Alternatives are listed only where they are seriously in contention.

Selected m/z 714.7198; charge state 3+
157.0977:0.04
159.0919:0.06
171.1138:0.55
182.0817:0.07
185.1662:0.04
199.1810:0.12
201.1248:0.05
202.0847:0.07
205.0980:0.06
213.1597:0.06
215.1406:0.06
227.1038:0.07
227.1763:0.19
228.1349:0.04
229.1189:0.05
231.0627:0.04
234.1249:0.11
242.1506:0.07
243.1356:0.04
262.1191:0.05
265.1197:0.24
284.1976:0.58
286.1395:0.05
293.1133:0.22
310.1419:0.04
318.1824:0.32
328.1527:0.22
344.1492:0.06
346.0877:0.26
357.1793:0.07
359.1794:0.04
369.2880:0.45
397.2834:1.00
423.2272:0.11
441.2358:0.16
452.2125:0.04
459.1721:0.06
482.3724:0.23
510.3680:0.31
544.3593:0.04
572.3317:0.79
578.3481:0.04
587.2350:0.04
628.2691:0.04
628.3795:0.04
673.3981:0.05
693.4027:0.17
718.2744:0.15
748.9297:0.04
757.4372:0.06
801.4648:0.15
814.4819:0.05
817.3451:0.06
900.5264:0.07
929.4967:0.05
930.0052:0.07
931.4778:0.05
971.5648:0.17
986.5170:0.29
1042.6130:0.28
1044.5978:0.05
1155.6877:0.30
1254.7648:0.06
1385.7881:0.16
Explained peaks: {"544.3593": "y4", "673.3981": "y5", "801.4648": "y6", "900.5264": "y7", "971.5648": "y8", "1042.6130": "y9", "1155.6877": "y10", "578.3481": "y10++", "1254.7648": "y11", "1385.7881": "y12", "693.4027": "y12++", "757.4372": "y13++", "986.5170": "y17++", "171.1138": "b2", "286.1395": "b3", "748.9297": "y13-NH3++", "242.1506": "internal-AAV", "284.1976": "internal-VIA", "344.1492": "internal-DDL", "346.0877": "internal-DDD", "357.1793": "internal-DLQ", "459.1721": "internal-DDDL"}
Shortlist: {"AVDDDLQMVIAAVQEQLRK": 0.99}
Mods: none
Precursor error: +10.5 ppm
Share of listed intensity explained: 37%
From protein: EF-hand domain-containing family member C2 (NEMVEDRAFT_v1g193638, A7SUE4)
Residues: 601-619
Stretches of unproven order: A1-V2, D4-L6, Q16-K19

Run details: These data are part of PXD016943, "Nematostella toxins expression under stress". The sample material stems from Nematostella vectensis. Conditions of this sample: material: whole polyps (3 females pooled); strain: North Carolina population; treatment: control (20 °C, normal conditions). The digest was prepared with trypsin. Recorded with HCD fragmentation (instrument: Q Exactive).